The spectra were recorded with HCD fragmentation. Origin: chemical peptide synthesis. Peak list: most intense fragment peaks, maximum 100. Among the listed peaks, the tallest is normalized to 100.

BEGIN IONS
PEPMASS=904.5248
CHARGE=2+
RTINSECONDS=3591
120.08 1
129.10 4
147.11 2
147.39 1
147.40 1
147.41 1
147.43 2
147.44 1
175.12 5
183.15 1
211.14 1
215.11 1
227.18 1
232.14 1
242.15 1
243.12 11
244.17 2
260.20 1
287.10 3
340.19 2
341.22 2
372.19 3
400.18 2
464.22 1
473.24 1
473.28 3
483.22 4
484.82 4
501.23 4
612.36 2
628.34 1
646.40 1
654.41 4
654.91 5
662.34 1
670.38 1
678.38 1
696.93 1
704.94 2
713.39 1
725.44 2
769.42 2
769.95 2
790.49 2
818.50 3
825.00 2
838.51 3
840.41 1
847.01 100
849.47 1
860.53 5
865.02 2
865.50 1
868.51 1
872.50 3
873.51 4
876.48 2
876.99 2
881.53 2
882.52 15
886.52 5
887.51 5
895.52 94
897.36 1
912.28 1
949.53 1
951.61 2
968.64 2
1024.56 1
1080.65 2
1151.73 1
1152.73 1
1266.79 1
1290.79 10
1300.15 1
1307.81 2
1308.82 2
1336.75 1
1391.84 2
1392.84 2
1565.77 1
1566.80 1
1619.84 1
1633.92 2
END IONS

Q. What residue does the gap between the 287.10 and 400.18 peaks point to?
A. The spacing of 113.08 matches leucine or isoleucine (L/I), whose residue mass is 113.08.

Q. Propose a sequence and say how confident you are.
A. DGGGLTPLELLLRQLGR (prob. 99%)

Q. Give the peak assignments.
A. 175.12 (y1), 183.15 (PL-CO internal), 211.14 (PL internal), 215.11 (y2-NH3), 227.18 (LL internal), 232.14 (y2), 242.15 (QL internal), 287.10 (b4), 340.19 (PLE internal), 372.19 (a5), 400.18 (b5), 473.24 (a6), 473.28 (y4), 483.22 (b6-H2O), 484.82 (y8^2), 501.23 (b6), 612.36 (y5-NH3), 654.41 (y11^2), 654.91 (y11^2 iso1), 704.94 (y12^2), 725.44 (y6-NH3), 818.50 (y15^2), 840.41 (b9), 847.01 (y16^2), 895.52 (parent-H2O^2), 951.61 (y8-NH3), 968.64 (y8), 1080.65 (y9-NH3), 1290.79 (y11-NH3), 1307.81 (y11), 1308.82 (y11 iso1), 1391.84 (y12-NH3), 1392.84 (y12-NH3 iso1), 1633.92 (b16)

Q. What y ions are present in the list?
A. y1, y2, y4, y8, y11, y12, y15 and y16.

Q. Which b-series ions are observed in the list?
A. b4, b5, b6, b9 and b16.

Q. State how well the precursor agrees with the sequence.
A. Taking 904.5231 as the calculated m/z, the error equals +1.9 ppm.